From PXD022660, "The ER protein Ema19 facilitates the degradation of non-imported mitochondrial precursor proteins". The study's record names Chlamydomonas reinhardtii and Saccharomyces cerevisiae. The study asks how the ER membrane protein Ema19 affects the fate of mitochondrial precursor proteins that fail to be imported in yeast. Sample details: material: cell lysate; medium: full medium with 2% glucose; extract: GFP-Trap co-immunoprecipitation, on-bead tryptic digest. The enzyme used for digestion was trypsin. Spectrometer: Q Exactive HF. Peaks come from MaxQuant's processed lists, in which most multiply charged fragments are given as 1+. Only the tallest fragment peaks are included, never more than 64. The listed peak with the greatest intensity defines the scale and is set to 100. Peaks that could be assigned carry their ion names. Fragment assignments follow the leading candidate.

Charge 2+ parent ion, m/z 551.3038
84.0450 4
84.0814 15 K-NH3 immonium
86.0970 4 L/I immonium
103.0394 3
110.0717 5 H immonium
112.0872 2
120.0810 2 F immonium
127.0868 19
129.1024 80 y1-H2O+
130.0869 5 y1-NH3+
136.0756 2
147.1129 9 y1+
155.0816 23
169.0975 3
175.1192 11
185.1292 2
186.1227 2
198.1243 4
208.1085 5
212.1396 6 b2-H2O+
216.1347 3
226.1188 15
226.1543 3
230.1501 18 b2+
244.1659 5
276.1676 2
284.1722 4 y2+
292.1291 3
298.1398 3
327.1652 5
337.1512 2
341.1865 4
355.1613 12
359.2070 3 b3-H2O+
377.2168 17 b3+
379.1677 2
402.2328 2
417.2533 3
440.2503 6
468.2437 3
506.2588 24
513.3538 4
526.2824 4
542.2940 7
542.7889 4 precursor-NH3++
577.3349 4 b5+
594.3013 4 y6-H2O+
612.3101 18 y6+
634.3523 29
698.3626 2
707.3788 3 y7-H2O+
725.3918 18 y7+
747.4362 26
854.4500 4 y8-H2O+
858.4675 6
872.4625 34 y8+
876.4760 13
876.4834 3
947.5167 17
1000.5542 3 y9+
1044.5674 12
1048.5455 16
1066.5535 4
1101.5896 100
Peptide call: TKFLSPSGHK
Certainty: 99%
Mods: none
Precursor error: -4.3 ppm
Cleavages seen: 7 of 9
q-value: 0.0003
Observed mass: 1100.593 Da